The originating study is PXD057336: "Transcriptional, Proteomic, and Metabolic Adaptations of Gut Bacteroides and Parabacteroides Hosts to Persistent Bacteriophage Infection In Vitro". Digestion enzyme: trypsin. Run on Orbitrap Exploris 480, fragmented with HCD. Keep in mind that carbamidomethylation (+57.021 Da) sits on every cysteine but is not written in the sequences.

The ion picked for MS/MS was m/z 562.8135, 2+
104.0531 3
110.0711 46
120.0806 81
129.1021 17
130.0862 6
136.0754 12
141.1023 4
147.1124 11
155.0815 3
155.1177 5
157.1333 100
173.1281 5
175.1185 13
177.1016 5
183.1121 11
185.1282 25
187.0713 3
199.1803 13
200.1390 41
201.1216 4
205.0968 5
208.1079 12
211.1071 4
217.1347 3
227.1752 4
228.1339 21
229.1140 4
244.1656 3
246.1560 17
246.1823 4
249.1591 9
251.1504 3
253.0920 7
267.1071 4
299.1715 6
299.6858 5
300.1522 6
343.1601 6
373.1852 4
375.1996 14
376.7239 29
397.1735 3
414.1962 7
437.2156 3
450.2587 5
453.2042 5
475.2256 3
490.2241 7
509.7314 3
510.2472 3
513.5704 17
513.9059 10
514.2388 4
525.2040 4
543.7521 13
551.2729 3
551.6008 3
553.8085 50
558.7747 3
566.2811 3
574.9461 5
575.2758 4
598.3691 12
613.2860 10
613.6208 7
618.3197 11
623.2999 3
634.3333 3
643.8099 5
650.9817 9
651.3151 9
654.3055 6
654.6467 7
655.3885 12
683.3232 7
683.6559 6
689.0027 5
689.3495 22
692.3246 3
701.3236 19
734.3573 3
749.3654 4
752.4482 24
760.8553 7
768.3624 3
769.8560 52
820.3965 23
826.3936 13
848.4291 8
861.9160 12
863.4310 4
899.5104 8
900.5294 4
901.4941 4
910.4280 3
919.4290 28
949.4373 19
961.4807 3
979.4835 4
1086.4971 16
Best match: QPFPGPGLGVR
Posterior probability: 99%
Mods: none | Chemical formula: C52H81N15O13 | Monoisotopic mass: 1123.6138 Da | Explained intensity: 24% | Bonds covered: 5 of 10 | Precursor neutral mass: 1123.612 Da | Residues the ladder does not order: Q1-P2, P6-V10
Fragment ions: 120.0806 [imm. F], 175.1185 [y1], 208.1079 [b2-H2O], 228.1339 [int. GLG], 299.6858 [y6 2+], 373.1852 [b3], 376.7239 [y8 2+], 450.2587 [y9 2+], 553.8085 [prec-H2O 2+], 598.3691 [y6], 655.3885 [y7], 752.4482 [y8], 899.5104 [y9]
Probable co-eluting peptide: ALNLDAIHDTVHEMAKDEAR [z=4] - 185.1282 [b2], 246.1560 [y2], 299.1715 [b3], 375.1996 [y3], 490.2241 [y4], 618.3197 [y5], 820.3965 [y7], 949.4373 [y8], 1086.4971 [y9]